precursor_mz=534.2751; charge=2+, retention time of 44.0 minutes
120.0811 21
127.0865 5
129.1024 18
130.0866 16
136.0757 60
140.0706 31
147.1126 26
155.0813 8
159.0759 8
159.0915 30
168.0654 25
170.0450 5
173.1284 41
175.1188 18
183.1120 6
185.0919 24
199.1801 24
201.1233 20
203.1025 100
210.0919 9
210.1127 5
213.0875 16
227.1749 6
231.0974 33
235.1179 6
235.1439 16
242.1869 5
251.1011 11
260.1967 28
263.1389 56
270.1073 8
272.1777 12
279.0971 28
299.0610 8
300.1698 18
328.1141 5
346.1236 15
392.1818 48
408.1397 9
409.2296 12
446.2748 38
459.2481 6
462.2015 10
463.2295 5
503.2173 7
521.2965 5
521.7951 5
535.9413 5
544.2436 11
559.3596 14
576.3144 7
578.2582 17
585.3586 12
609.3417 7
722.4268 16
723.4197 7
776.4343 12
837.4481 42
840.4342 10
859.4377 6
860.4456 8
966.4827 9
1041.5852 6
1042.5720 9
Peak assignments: 147.1126: y1, 260.1967: y2, 446.2748: y3, 559.3596: y4, 722.4268: y5, 837.4481: y6, 966.4827: y7, 231.0974: b2, 346.1236: b3, 129.1024: y1-H2O, 130.0866: y1-NH3, 242.1869: y2-H2O, 213.0875: b2-H2O, 328.1141: b3-H2O, 203.1025: a2, 251.1011: internal-DY-CO, 272.1777: internal-LW-CO, 279.0971: internal-DY, 300.1698: internal-LW, 392.1818: internal-DYL, 408.1397: internal-EDY, 576.3144: internal-YLWL, 578.2582: internal-DYLW, 136.0757: Imm-Y, 159.0915: Imm-W
Suggested sequence: TEDYLWLK
Assignment confidence: 99%
Modifications: none
Molecular formula: C51H74N10O15
Error: +2.0 ppm
Explained intensity: 56%
Protein: Nuclear pore complex protein Nup93 (NUP93, Q8N1F7)
Species: Homo sapiens
Neutral mass: 1066.536 Da
Order not fixed by the main ion series: none

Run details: Source species: Homo sapiens. Conditions of this sample: strain: HBMEC (human brain microvascular endothelial cells). Peptides were generated by digestion with trypsin. The instrument was Q Exactive HF, and the fragmentation method was HCD.